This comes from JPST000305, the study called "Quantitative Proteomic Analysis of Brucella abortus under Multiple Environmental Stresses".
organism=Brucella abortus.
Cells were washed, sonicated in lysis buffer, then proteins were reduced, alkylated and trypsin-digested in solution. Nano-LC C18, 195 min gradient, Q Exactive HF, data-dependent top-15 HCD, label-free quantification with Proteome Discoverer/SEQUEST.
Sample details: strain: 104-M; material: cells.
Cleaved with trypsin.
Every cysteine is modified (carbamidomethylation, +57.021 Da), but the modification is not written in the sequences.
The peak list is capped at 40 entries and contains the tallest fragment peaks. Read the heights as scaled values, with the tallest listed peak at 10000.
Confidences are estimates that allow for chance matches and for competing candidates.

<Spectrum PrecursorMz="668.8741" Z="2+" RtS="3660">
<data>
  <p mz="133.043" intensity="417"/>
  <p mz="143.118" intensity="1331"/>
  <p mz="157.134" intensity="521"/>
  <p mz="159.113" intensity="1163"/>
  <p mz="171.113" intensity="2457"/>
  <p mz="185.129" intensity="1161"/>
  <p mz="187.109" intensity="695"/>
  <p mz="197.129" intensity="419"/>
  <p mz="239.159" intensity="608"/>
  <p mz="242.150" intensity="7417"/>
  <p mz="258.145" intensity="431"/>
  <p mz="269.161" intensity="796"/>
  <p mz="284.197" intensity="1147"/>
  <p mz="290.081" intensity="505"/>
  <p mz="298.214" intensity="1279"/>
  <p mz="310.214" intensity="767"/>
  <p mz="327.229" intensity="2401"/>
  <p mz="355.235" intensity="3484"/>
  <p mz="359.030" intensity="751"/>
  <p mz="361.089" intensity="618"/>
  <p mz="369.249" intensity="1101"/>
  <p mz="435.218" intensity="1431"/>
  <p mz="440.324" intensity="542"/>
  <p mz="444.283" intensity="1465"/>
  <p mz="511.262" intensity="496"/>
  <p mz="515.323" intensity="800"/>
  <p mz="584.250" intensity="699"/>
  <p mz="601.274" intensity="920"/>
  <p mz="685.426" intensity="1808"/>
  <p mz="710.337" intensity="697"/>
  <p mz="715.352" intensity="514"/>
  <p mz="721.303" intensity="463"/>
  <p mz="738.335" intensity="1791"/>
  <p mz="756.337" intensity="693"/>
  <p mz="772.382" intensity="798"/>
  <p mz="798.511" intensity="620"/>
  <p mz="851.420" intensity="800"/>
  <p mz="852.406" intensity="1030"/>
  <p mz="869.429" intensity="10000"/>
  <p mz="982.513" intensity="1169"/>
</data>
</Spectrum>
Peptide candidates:
* AVALLPGGFNQHL, probability 0.99
Mass error: +2.8 ppm | Matched intensity: 64% | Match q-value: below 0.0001 | Protein match: DUF3572 domain-containing protein (BruAb2_0612, Q578B1) | Protein's organism: Brucella abortus | Residues the ladder does not order: A1-V2, G8-F9, N10-Q11, H12-L13
Peak labels:
mz,ion
143.118,a2
157.134,int(AL-CO)
171.113,b2
185.129,int(AL)
242.150,b3
269.161,y2
284.197,int(VAL)
298.214,int(ALL)
355.235,b4
435.218,y8++
511.262,y4
601.274,int(PGGFNQ)
715.352,y6
772.382,y7
852.406,y8-NH3
869.429,y8
982.513,y9
Probable co-eluting peptide: SVASVAGLCEACIGIAPSLK (3+, m/z 668.35): b2 187.109, b3 258.145, y4 444.283, y5 515.323, y7 685.426, y8 798.511